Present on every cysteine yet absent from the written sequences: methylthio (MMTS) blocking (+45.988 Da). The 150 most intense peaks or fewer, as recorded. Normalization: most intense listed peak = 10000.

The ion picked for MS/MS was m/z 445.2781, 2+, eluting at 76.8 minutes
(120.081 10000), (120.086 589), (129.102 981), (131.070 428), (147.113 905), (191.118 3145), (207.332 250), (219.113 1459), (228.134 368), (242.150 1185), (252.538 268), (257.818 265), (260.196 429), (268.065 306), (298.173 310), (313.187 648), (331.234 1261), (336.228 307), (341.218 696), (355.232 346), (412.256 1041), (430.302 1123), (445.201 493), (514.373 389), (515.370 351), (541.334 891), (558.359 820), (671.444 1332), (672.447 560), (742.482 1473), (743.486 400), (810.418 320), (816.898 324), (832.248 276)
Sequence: FALQVALK [near certain]
PTMs: none
Molecular formula: C43H72N10O10
Mass error: -1.8 ppm
Organism: Marchantia polymorpha
Observed mass: 888.542 Da
Labelled peaks:
120.081	F immonium
129.102	y1-H2O
147.113	y1
191.118	a2
219.113	b2
228.134	int QV
242.150	int LQ
260.196	y2
313.187	int ALQ
331.234	y3
336.228	y6 2+
341.218	int LQV
412.256	int ALQV
430.302	y4
541.334	y5-NH3
558.359	y5
671.444	y6
672.447	y6 iso1
742.482	y7
743.486	y7 iso1

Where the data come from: Sample origin: Marchantia polymorpha. Digestion protease: trypsin. For these measurements the instrument was Orbitrap Exploris 480 and fragmentation was done by HCD.